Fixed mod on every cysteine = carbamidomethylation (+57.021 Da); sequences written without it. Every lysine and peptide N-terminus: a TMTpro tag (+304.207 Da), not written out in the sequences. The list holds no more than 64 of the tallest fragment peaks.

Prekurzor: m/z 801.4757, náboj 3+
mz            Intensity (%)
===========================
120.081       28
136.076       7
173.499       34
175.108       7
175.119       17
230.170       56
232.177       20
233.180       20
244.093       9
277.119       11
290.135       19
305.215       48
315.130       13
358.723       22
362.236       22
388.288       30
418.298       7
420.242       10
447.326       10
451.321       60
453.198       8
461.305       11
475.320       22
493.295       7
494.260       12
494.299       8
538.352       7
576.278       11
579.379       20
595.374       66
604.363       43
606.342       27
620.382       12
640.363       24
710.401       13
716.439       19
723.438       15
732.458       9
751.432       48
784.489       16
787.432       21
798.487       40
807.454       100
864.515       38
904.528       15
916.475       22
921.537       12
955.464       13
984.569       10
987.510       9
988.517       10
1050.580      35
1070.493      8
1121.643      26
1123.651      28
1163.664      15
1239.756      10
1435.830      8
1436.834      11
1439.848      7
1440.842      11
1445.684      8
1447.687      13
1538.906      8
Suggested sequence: GLEFIGEIKPDGSK
Chance of being right: 99%
Molecular formula: C91[13C]21H183N19[15N]6O31
Mass error: +0.6 ppm
Taxon: Rattus norvegicus
Precursor neutral mass: 2401.405 Da
Assignments:
- 807.454: y5+
- 595.374: y3+
- 451.321: y1+
- 751.432: b4+
- 305.215: whole tag
- 604.363: b3+
- 798.487: b9++
- 864.515: b5+
- 1050.580: b7+
- 120.081: F immonium
- 362.236: b1+
- 475.320: b2+
- 1163.664: b8+
- 904.528: b11++
- 723.438: a4+
- 710.401: y4+
- 620.382: y6++
- 921.537: b6+
- 277.119: EF internal
- 1239.756: y6+
- 447.326: a2+
- 732.458: GEIK internal
- 1538.906: y9+
- 538.352: y2+

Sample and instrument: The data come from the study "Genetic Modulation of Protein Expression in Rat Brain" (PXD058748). The biological material was derived from Rattus norvegicus. Sample conditions: material: whole brain. Protease for the digest: trypsin. Run on Orbitrap Fusion, fragmented with HCD.